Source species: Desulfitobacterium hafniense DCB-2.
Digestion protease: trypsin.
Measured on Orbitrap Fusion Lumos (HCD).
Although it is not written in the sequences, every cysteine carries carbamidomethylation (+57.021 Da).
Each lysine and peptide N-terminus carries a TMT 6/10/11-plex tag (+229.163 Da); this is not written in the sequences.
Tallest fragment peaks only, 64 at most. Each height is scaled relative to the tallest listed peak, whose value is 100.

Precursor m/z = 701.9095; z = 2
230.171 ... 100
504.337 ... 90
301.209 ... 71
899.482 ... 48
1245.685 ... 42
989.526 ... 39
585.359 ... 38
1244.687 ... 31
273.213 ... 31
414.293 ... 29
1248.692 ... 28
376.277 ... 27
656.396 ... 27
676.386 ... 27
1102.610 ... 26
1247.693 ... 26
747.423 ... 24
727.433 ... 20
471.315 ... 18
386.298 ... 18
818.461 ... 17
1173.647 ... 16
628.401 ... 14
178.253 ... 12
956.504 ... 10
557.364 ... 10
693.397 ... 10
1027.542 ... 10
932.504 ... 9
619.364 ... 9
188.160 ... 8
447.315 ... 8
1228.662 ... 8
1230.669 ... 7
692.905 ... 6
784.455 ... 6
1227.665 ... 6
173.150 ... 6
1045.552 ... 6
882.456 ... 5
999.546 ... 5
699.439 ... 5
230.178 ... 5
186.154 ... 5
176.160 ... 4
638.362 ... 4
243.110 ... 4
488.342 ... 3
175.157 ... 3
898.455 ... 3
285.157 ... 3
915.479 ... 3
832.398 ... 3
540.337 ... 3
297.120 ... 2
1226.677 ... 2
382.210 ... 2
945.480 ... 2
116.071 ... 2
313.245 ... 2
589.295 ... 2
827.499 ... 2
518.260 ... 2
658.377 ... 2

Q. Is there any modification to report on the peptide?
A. No, none.

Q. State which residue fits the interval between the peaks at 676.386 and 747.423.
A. The residue mass of alanine (A) is 71.037, which matches the gap of 71.037.

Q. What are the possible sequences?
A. AIGNAAGDGAK
Estimated probability: 99%
Next best: none in contention

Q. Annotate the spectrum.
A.
mz,ion
230.171,tag ion
243.110,internal-GNA
273.213,a1
285.157,internal-IGN
301.209,b1
376.277,y1
386.298,a2
414.293,b2
447.315,y2
471.315,b3
504.337,y3
557.364,a4
585.359,b4
619.364,y4
628.401,a5
656.396,b5
658.377,y5-H2O
676.386,y5
692.905,precursor-H2O++
693.397,precursor-NH3++
699.439,a6
727.433,b6
747.423,y6
784.455,b7
818.461,y7
882.456,b8-NH3
899.482,b8
915.479,y8-NH3
932.504,y8
956.504,b9
989.526,y9
999.546,a10
1027.542,b10
1102.610,y10

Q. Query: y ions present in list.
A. y1, y2, y3, y4, y5, y6, y7, y8, y9 and y10.

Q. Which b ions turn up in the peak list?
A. b1, b2, b3, b4, b5, b6, b7, b8, b9 and b10.

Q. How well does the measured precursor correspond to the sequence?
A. Computed m/z 701.9064, giving +4.5 ppm error.

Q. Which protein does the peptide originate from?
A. Ferredoxin (Dhaf_3310, B8G2H8), residues 556 to 566.